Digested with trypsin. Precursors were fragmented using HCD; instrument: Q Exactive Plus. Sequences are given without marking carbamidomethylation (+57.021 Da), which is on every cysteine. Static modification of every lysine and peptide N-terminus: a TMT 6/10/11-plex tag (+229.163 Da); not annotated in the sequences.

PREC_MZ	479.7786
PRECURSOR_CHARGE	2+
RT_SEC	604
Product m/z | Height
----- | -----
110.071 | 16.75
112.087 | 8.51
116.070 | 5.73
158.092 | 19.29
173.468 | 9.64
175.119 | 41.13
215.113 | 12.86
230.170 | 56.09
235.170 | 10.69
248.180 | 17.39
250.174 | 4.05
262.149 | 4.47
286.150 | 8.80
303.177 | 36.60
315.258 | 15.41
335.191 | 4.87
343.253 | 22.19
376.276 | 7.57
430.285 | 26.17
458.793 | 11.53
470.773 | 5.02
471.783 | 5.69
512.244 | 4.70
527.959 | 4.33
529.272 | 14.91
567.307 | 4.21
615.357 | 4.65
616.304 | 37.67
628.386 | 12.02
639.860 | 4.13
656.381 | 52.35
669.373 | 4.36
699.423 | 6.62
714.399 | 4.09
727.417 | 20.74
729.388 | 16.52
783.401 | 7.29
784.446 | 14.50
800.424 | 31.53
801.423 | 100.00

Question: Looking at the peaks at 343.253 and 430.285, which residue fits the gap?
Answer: Observed difference: 87.032. Matching residue: serine (S). Residue mass: 87.032.

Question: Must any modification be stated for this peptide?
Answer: No, nothing to report.

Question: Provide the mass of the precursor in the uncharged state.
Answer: Neutral mass: 957.543 Da; formula: (m/z − 1.00728) × 2.

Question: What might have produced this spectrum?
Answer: ISPEAGR
Posterior probability: 98%

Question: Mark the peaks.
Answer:
175.119,y1 +R
303.177,y3 +AG
529.272,y5 +PE
616.304,y6 +S
343.253,b1 +I
430.285,b2 +S
656.381,b4 +PE
727.417,b5 +A
784.446,b6 +G
158.092,y1-NH3
215.113,y2-NH3
286.150,y3-NH3
512.244,y5-NH3
315.258,a1
628.386,a4
699.423,a5
470.773,precursor-H2O^2
112.087,imm(R-NH3)
230.170,intact tag

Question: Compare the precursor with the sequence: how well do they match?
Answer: The error is -2.1 ppm relative to the theoretical m/z of 479.7796.

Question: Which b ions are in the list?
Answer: b1, b2, b4, b5 and b6.